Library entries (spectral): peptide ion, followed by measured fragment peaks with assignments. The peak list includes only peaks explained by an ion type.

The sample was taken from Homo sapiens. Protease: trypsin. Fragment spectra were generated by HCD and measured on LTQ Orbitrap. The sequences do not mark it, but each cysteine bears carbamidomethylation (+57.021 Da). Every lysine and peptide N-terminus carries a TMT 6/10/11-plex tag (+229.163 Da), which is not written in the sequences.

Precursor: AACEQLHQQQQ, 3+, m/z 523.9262
<pre>
101.071 (26) imm(Q)
102.055 (30) imm(E)
110.071 (74) imm(H)
133.043 (22) imm(C(cam))
147.076 (72) y1
230.170 (21) cleaved tag
251.150 (18) int. LH
257.125 (39) y2-H2O
258.108 (26) y2-NH3
266.125 (29) int. HQ
273.212 (8) a1
301.207 (33) b1
344.250 (11) a2
372.244 (99) b2
379.208 (17) int. QLH
385.184 (6) y3-H2O
394.183 (12) int. HQQ
504.280 (14) a3
511.751 (6) b7-NH3^2+
520.263 (60) b7^2+
532.274 (82) b3
575.288 (7) b8-H2O^2+
575.780 (9) b8-NH3^2+
584.292 (92) b8^2+
633.324 (12) a4
639.809 (16) b9-NH3^2+
648.322 (53) b9^2+
661.317 (50) b4
703.837 (10) b10-NH3^2+
704.336 (12) b10-NH3^2+ M+1
712.353 (8) b10^2+
761.380 (13) a5
764.371 (7) y6-NH3
789.375 (96) b5
874.465 (18) a6
902.460 (100) b6
1039.518 (15) b7
</pre>
Probability: 0.99